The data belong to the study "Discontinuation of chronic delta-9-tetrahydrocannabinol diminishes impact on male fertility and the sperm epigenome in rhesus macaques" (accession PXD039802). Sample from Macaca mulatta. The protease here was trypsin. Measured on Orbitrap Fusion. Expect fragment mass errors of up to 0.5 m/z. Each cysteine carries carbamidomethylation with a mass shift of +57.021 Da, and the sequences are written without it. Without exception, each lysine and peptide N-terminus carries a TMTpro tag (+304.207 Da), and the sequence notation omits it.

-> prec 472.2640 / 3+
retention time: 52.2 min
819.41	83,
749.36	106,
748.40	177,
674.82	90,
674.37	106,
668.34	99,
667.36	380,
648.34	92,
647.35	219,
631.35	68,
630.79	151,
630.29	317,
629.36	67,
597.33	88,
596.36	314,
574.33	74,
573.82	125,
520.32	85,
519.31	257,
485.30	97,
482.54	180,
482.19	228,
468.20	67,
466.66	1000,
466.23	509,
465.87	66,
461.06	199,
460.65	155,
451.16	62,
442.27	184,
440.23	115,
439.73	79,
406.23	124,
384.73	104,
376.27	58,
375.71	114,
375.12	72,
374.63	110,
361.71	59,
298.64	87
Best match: YQATQLHLH (almost certain)
Calculated mass: 1413.7689 Da
Precursor neutral mass: 1413.770 Da
Residues the ladder does not order: none
Matched peaks: y3 (406.23); y4 (519.31); y5 (647.35); y6 (748.40); y6++ (374.63); y7 (819.41); b1 (468.20); b2 (596.36); b3 (667.36); b4++ (384.73); b7++ (573.82); b8++ (630.29); b4-H2O++ (375.71); b5-H2O++ (439.73); a1 (440.23); precursor-H2O+++ (466.23); y4 M+1 (520.32); b2 M+1 (597.33); y5 M+1 (648.34); b3 M+1 (668.34); y6 M+1 (749.36)